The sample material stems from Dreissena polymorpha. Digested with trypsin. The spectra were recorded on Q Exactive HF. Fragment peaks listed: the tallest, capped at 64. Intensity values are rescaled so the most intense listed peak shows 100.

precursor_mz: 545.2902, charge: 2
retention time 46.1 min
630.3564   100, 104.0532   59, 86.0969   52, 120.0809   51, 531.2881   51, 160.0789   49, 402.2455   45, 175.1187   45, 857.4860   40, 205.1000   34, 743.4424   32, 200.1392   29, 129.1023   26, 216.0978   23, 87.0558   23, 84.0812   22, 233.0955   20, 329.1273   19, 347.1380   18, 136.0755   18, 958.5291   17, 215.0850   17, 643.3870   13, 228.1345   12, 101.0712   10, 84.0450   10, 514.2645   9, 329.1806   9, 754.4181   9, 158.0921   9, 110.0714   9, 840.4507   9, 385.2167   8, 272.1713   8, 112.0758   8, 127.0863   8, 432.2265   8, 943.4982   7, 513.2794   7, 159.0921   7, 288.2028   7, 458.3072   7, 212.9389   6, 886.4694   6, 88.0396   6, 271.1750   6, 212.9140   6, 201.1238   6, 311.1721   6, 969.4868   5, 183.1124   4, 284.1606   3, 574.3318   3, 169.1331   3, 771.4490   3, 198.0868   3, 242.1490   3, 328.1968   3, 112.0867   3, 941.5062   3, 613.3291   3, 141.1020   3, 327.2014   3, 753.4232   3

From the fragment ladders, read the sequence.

The precursor, m/z 545.2902 with charge state 2+, has neutral mass 1088.566 Da.

y ions read from the C-terminal end; the starting point is water plus a proton (19.018):
y1 175.1187: +156.1009 = R
y2 288.2028: +113.0841 = L/I
y? 402.2455: +114.0427 = possibly N, or G + G
y? 531.2881: +129.0426 = E
y? 630.3564: +99.0683 = V
y? 743.4424: +113.0860 = L/I
y? 857.4860: +114.0436 = N
y? 958.5291: +101.0431 = T
Last y ion to MH+: 131.04 = M

Series: b; read from: N-terminus; start: a proton (1.007):
b2 233.0955: +232.0882 = possibly M + T
b3 347.1380: +114.0425 = N

What the steps support is MTNLVE[114.0427 Da]LR; they leave the rest open. Leu and Ile weigh the same, so both are written L.

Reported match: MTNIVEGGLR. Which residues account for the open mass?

The gap of 114.0427 is GG, calculated 114.043.
Peptide mass: 1088.565 Da (calculated).

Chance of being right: 0.99
Annotation:
| m/z | ion |
|---|---|
| 84.0450 | imm(E-H2O) |
| 86.0969 | imm(L/I) |
| 87.0558 | imm(N) |
| 104.0532 | imm(M) |
| 112.0867 | imm(R-NH3) |
| 158.0921 | y1-NH3 |
| 175.1187 | y1 |
| 198.0868 | int TN-H2O |
| 200.1392 | int NI-CO |
| 205.1000 | a2 |
| 215.0850 | b2-H2O |
| 216.0978 | int TN |
| 228.1345 | int NI |
| 233.0955 | b2 |
| 271.1750 | y2-NH3 |
| 288.2028 | y2 |
| 311.1721 | int TNI-H2O |
| 327.2014 | int NIV |
| 328.1968 | y3-NH3 |
| 329.1273 | b3-H2O |
| 329.1806 | int TNI |
| 347.1380 | b3 |
| 385.2167 | y4-NH3 |
| 402.2455 | y4 |
| 513.2794 | y5-H2O |
| 514.2645 | y5-NH3 |
| 531.2881 | y5 |
| 613.3291 | y6-NH3 |
| 630.3564 | y6 |
| 743.4424 | y7 |
| 840.4507 | y8-NH3 |
| 857.4860 | y8 |
| 941.5062 | y9-NH3 |
| 958.5291 | y9 |